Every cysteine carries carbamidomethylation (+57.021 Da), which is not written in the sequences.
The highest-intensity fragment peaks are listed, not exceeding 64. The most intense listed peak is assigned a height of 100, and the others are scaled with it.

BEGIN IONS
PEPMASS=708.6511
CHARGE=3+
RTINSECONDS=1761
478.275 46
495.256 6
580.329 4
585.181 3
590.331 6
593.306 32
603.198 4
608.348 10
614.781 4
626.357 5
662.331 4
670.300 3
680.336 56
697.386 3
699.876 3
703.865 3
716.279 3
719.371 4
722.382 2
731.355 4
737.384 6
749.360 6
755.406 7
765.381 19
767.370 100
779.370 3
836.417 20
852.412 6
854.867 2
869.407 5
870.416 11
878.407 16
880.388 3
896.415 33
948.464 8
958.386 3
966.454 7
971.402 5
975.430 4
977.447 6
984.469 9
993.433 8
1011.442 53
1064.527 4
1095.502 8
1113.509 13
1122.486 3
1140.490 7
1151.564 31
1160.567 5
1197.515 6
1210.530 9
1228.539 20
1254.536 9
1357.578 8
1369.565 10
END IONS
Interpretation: EKGPTLEDGGEDESSDGFVR (confident, 99%)
PTMs: none
Calculated mass: 2122.9291 Da
Mass error: +1.1 ppm
Intensity explained: 78%
Bond coverage: 12 of 19
Observed mass: 2122.931 Da
Labelled peaks:
ion	m/z
y4+	478.275
y5+	593.306
y6+	680.336
y7+	767.370
y8+	896.415
y9+	1011.442
y10+	1140.490
y11+	1197.515
y12+	1254.536
y13+	1369.565
b6+	626.357
b7+	755.406
b8+	870.416
b10+	984.469
b11+	1113.509
b12+	1228.539
b12++	614.781
b13+	1357.578
b19++	975.430
y6-H2O+	662.331
y7-H2O+	749.360
y8-H2O+	878.407
y9-H2O+	993.433
y10-H2O+	1122.486
b5-H2O+	495.256
b6-H2O+	608.348
b7-H2O+	737.384
b8-H2O+	852.412
b10-H2O+	966.454
b11-H2O+	1095.502
b12-H2O+	1210.530
b13-H2O++	670.300

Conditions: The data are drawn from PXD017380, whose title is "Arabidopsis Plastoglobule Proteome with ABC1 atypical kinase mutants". Source species: Arabidopsis thaliana. Sample conditions: strain: Col-0; time: 2.5 weeks growth; medium: soil, 16 hour photoperiod. Enzymatic digestion was performed using trypsin. Source instrument: Q Exactive.